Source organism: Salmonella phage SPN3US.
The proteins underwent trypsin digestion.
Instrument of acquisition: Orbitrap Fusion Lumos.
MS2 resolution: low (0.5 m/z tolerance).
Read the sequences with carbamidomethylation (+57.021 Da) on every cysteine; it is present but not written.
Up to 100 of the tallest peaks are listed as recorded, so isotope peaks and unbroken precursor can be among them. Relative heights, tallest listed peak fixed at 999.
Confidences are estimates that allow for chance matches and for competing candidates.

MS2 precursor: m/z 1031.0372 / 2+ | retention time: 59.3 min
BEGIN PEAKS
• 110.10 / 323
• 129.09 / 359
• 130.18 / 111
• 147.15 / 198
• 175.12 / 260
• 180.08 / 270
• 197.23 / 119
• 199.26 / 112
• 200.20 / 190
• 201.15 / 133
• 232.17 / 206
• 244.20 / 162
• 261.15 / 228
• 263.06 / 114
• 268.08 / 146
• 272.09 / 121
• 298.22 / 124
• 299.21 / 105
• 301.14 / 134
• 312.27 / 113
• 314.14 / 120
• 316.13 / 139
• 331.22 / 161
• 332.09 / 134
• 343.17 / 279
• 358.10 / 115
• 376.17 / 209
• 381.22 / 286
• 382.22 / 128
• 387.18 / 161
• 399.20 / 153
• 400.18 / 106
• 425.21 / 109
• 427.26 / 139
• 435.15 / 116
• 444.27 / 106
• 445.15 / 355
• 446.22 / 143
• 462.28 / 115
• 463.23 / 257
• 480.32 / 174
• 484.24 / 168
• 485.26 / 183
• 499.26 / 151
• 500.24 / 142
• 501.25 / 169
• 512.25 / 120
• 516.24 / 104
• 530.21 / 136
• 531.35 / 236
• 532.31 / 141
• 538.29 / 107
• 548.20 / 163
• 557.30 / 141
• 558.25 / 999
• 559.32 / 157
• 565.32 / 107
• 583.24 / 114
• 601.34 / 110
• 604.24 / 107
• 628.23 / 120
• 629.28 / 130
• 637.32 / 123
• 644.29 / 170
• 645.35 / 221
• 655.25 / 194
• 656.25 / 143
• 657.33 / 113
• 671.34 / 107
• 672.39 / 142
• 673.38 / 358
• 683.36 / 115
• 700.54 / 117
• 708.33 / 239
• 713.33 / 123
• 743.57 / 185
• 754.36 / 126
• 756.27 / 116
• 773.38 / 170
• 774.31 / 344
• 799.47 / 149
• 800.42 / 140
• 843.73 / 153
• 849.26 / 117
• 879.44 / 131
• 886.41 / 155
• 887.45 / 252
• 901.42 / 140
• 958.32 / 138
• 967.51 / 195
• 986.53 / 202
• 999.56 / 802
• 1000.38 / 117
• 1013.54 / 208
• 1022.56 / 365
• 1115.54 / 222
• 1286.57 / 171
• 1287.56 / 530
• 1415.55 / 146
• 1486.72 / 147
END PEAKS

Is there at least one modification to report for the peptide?
Yes. To be listed: oxidation on M2.

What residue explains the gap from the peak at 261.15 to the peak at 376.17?
The distance between the peaks is 115.02, which fits the residue mass of aspartate (D), 115.03.

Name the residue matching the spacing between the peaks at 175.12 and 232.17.
The interval measures 57.05 and matches glycine (G), residue mass 57.02.

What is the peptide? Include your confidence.
* LM[Oxidation]DSIAKGDEVLTNGGLVGR, high, 99%

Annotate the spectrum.
175.12	y1
232.17	y2
331.22	y3
444.27	y4
501.25	y5
672.39	y7
773.38	y8
886.41	y9
1286.57	y13
843.73	y17++
261.15	b2
376.17	b3
463.23	b4
427.26	y4-NH3
358.10	b3-H2O
445.15	b4-H2O
629.28	b6-H2O
1486.72	b14-NH3
435.15	a4
548.20	a5
558.25	b5-H2O or y6
743.57	y15++ or b14-H2O++
446.22	b4-H2O 13C

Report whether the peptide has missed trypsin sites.
Missed cleavages: 1; C-terminal to K7.

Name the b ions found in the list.
b2, b3 and b4.

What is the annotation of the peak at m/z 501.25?
The annotation at m/z 501.25 is y5, which stands for the last 5 residues (GLVGR), charge 1+.